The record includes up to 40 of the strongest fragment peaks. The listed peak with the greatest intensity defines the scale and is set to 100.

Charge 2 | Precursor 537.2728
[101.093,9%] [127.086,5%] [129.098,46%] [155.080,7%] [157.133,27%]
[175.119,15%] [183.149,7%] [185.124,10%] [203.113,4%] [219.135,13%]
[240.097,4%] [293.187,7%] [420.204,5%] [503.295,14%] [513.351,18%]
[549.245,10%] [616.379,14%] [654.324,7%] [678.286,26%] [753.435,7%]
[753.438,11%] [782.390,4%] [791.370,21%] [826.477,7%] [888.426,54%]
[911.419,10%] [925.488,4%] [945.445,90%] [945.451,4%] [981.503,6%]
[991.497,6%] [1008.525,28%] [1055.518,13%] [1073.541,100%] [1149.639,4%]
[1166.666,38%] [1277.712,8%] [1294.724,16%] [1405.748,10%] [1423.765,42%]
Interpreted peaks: 175.119 (y_1), 420.204 (y_3), 549.245 (y_4), 678.286 (y_5), 791.370 (y_6), 888.426 (y_7), 945.445 (y_8), 1073.541 (prec)
Plausible peptides:
  KGPLEENMR: 0.99
Precursor error: -2.3 ppm
Matched intensity: 44%
Bond coverage: 7 of 8
Neutral mass: 1072.531 Da
Residues the ladder does not order: N7-M8

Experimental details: Digestion was done with trypsin.